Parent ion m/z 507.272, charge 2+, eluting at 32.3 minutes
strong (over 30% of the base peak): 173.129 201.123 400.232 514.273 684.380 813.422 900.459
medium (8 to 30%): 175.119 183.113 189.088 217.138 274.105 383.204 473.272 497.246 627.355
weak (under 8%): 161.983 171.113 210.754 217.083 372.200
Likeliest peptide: ISEGLNPQR
Est. probability: 0.99
Competing matches: none close
Elemental formula: C42H72N14O15
Calculated mass: 1012.5302 Da
Residues the ladder does not order: P7-Q8
Fragment ions: 175.119 y1; 400.232 y3; 514.273 y4; 627.355 y5; 684.380 y6; 813.422 y7; 900.459 y8; 201.123 b2; 383.204 y3-17; 497.246 y4-17; 183.113 b2-18; 173.129 a2; 171.113 internal-GL; 189.088 internal-SE-28; 217.083 internal-SE; 274.105 internal-SEG

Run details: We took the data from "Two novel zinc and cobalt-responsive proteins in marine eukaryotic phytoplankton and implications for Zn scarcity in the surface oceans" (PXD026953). Recorded for this sample: organism: Thalassiosira pseudonana; strain: CCMP1335; material: whole cells; treatment: cobalt added (no zinc); time: log phase; medium: EDTA-buffered trace metal seawater medium. The proteins underwent trypsin digestion. The peptides were measured on Q Exactive.